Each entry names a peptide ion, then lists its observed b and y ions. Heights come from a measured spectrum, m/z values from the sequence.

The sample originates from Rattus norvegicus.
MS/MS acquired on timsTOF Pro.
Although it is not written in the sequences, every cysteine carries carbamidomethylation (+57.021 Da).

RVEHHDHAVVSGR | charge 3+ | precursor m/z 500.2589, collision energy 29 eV
[1243.593, 11] <y11>
[977.491, 11] <y9>
[911.423, 13] <b7>
[840.432, 37] <y8>
[774.364, 70] <b6>
[725.405, 57] <y7>
[671.834, 25] <y12++>
[662.829, 27] <b12++>
[659.337, 16] <b5>
[622.300, 18] <y11++>
[590.802, 7] <b10++>
[588.346, 40] <y6>
[557.779, 30] <y10++>
[541.268, 40] <b9++>
[522.278, 40] <b4>
[517.309, 68] <y5>
[491.734, 25] <b8++>
[489.249, 45] <y9++>
[456.215, 100] <b7++>
[420.720, 39] <y8++>
[418.241, 30] <y4>
[387.686, 42] <b6++>
[385.219, 20] <b3>
[363.206, 44] <y7++>
[330.172, 30] <b5++>
[319.172, 15] <y3>

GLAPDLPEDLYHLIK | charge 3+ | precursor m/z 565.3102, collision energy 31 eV
[1127.609, 44] <y9>
[762.409, 100] <y13++>
[726.890, 49] <y12++>
[678.364, 58] <y11++>
[673.403, 27] <y5>
[620.850, 53] <y10++>
[564.308, 54] <y9++>
[510.340, 36] <y4>
[454.230, 18] <b5>
[373.281, 62] <y3>

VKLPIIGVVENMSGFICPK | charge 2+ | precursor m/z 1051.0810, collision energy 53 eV
[1437.687, 46] <y13>
[1293.760, 22] <b12>
[1281.597, 23] <y11>
[1053.486, 100] <y9>
[919.634, 50] <b9>
[820.565, 44] <b8>
[664.476, 43] <b6>
[664.349, 61] <y5>
[404.196, 60] <y3>
[341.255, 48] <b3>
[244.166, 95] <y2>

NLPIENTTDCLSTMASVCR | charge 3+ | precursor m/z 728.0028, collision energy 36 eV
[1184.522, 30] <y10>
[1024.491, 22] <y9>
[998.479, 49] <b9>
[911.407, 35] <y8>
[824.375, 55] <y7>
[723.328, 33] <y6>
[592.287, 100] <y5>
[567.314, 68] <b5>
[521.250, 32] <y4>
[362.167, 73] <y6++>

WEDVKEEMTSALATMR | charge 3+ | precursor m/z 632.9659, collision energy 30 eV
[1239.571, 35] <y11>
[1235.525, 41] <b10>
[1148.493, 39] <b9>
[1110.528, 8] <y10>
[1047.445, 69] <b8>
[981.486, 17] <y9>
[916.405, 31] <b7>
[855.906, 56] <y15++>
[850.445, 22] <y8>
[796.369, 49] <b14++>
[791.384, 79] <y14++>
[787.362, 54] <b6>
[749.397, 65] <y7>
[733.871, 77] <y13++>
[710.327, 80] <b12++>
[662.365, 78] <y6>
[653.785, 41] <b11++>
[620.289, 71] <y11++>
[618.266, 65] <b10++>
[591.328, 68] <y5>
[574.750, 100] <b9++>
[530.225, 68] <b4>
[478.244, 69] <y4>
[407.207, 69] <y3>
[316.129, 48] <b2>
[306.159, 19] <y2>

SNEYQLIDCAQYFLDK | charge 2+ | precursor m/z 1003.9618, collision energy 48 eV
[1676.799, 11] <y13>
[1513.736, 7] <y12>
[1485.631, 11] <b12>
[1385.677, 34] <y11>
[1322.568, 12] <b11>
[1272.593, 17] <y10>
[1194.510, 18] <b10>
[1159.509, 52] <y9>
[1123.472, 11] <b9>
[1044.482, 19] <y8>
[963.442, 17] <b8>
[884.451, 19] <y7>
[848.415, 72] <b7>
[813.414, 38] <y6>
[735.331, 100] <b6>
[685.356, 61] <y5>
[622.247, 64] <b5>
[522.292, 59] <y4>
[494.188, 61] <b4>
[375.224, 72] <y3>
[331.125, 64] <b3>
[262.140, 35] <y2>
[202.082, 8] <b2>

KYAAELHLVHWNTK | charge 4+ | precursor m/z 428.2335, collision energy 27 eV
[1147.637, 16] <y9>
[1034.553, 22] <y8>
[1025.578, 18] <b9>
[926.509, 4] <b8>
[897.494, 38] <y7>
[813.425, 30] <b7>
[784.410, 67] <y6>
[709.881, 25] <y12++>
[685.342, 89] <y5>
[676.366, 50] <b6>
[674.862, 55] <b11++>
[674.362, 100] <y11++>
[638.844, 52] <y10++>
[574.322, 16] <y9++>
[563.282, 37] <b5>
[548.283, 94] <y4>
[517.780, 28] <y8++>
[463.758, 11] <b8++>
[449.251, 33] <y7++>
[434.240, 19] <b4>
[407.216, 19] <b7++>
[363.203, 41] <b3>
[362.203, 61] <y3>
[343.174, 31] <y5++>
[292.166, 27] <b2>
[274.645, 32] <y4++>
[248.160, 39] <y2>

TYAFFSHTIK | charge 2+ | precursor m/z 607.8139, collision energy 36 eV
[950.509, 75] <y8>
[879.472, 79] <y7>
[854.383, 30] <b7>
[732.404, 83] <y6>
[585.336, 49] <y5>
[498.303, 100] <y4>
[483.224, 21] <b4>
[361.245, 21] <y3>
[336.155, 36] <b3>
[265.118, 77] <b2>

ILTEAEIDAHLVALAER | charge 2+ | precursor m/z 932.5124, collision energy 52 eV
[1407.759, 57] <y13>
[1376.742, 9] <b13>
[1336.722, 52] <y12>
[1207.679, 75] <y11>
[1206.636, 55] <b11>
[1094.595, 72] <y10>
[979.568, 42] <y9>
[908.531, 10] <y8>
[885.456, 28] <b8>
[771.472, 100] <y7>
[770.429, 37] <b7>
[658.388, 62] <y6>
[657.345, 25] <b6>
[559.320, 45] <y5>
[528.303, 57] <b5>
[488.283, 56] <y4>
[375.199, 47] <y3>
[328.223, 88] <b3>

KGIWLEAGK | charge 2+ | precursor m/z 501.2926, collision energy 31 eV
[873.483, 100] <y8>
[855.472, 23] <b8>
[816.461, 32] <y7>
[798.451, 43] <b7>
[727.414, 63] <b6>
[703.377, 48] <y6>
[517.298, 38] <y5>
[485.287, 11] <b4>
[404.214, 26] <y4>
[299.208, 68] <b3>
[275.171, 24] <y3>